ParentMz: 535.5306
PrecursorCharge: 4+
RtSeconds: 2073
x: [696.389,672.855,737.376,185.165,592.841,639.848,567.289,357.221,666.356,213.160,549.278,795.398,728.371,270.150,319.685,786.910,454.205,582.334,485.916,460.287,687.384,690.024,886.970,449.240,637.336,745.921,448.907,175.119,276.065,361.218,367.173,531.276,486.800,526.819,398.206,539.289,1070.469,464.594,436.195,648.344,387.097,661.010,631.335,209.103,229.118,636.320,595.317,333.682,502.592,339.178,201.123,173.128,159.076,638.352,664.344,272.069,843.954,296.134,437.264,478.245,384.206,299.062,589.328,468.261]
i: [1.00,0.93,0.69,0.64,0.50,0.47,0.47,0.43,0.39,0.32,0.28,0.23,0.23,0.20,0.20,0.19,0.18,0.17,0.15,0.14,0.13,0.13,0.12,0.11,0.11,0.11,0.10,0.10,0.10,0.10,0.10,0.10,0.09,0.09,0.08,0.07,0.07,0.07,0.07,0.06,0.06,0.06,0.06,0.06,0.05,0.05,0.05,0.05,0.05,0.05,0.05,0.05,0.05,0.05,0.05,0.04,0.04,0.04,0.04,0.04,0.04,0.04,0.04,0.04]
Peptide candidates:
* ASAHSIVEC(cam)DPVRKEVSVR: confident, 99%
Mods: carbamidomethylation on C9
Monoisotopic mass: 2138.0902 Da
Precursor error: +1.4 ppm
Intensity explained: 71%
What each peak is: 175.119 (y1); 361.218 (y3); 460.287 (y4); 589.328 (y5); 437.264 (y7++); 486.800 (y8++); 357.221 (y9+++); 592.841 (y10++); 672.855 (y11++); 448.907 (y11+++); 737.376 (y12++); 786.910 (y13++); 886.970 (y15++); 637.336 (y16+++); 661.010 (y17+++); 690.024 (y18+++); 159.076 (b2); 367.173 (b4); 454.205 (b5); 567.289 (b6); 666.356 (b7); 333.682 (b7++); 795.398 (b8); 398.206 (b8++); 526.819 (y9-NH3++); 664.344 (y11-NH3++); 728.371 (y12-H2O++); 436.195 (b5-H2O); 549.278 (b6-H2O); 648.344 (b7-H2O); 339.178 (a4); 539.289 (a6); 531.276 (p-NH3++++); 173.128 (int. SI-CO); 185.165 (int. IV-CO); 201.123 (int. SI); 209.103 (int. AH); 213.160 (int. IV); 229.118 (int. VE); 276.065 (int. C(cam)D); 296.134 (int. SAH); 449.240 (y11+++ isotope)

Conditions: The sample was taken from Homo sapiens. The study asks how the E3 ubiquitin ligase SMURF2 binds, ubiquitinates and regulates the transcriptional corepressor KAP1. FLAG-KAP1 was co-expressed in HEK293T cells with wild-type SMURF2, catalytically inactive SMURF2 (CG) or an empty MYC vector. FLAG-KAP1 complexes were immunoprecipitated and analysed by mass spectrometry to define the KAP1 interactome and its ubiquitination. Sample conditions: strain: HEK293T; material: cells; genotype: FLAG-KAP1 overexpression. The proteins were cleaved with trypsin. Peptides were fragmented with HCD and the spectra were recorded on Q Exactive.